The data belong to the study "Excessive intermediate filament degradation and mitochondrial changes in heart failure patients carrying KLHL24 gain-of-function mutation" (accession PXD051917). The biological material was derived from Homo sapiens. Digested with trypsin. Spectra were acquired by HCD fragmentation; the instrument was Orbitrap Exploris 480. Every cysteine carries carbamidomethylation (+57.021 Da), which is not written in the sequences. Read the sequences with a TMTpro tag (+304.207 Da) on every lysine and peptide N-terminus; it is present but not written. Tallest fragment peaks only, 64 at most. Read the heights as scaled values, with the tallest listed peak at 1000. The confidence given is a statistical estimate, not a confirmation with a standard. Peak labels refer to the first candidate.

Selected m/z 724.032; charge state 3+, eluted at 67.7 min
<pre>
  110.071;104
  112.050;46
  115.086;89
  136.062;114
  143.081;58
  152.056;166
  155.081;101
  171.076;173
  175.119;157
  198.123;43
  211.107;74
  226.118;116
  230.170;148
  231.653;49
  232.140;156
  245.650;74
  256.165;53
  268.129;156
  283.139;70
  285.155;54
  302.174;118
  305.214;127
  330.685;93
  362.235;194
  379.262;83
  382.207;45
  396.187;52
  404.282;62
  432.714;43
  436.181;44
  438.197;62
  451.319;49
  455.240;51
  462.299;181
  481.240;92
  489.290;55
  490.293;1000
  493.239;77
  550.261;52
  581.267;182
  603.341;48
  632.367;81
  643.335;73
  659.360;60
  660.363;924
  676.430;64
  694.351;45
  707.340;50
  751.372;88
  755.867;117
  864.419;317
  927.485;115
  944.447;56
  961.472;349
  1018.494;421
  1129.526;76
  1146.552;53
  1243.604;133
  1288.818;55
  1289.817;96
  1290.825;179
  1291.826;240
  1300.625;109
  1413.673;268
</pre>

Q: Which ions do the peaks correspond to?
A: internal P(ox)G-CO at 143.081 | internal GP at 155.081 | internal P(ox)G at 171.076 | y1 at 175.119 | internal PQ-CO at 198.123 | internal PP(ox) at 211.107 | internal PQ at 226.118 | y2 at 232.140 | internal P(ox)GP at 268.129 | internal GPQ at 283.139 | cleaved tag at 305.214 | b1 at 362.235 | internal QP(ox)GP at 396.187 | y8^2+ at 432.714 | internal P(ox)GPP(ox)G at 438.197 | a2 at 462.299 | y9^2+ at 481.240 | b2 at 490.293 | internal PP(ox)GPQ at 493.239 | internal PP(ox)GPQG at 550.261 | y5 at 581.267 | b3 at 603.341 | a4 at 632.367 | b4-NH3 at 643.335 | b4 at 660.363 | y6 at 694.351 | y14^2+ at 707.340 | y7 at 751.372 | y15^2+ at 755.867 | y8 at 864.419 | b7 at 927.485 | y9-NH3 at 944.447 | y9 at 961.472 | y10 at 1018.494 | y11-NH3 at 1129.526 | y11 at 1146.552 | y12 at 1243.604 | y13 at 1300.625 | y14 at 1413.673

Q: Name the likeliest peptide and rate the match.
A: {"GQP(ox)GPP(ox)GPQGPP(ox)GIGYEGR": "90%"}

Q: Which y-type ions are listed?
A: y1, y2, y5, y6, y7, y8, y9, y10, y11, y12, y13, y14 and y15.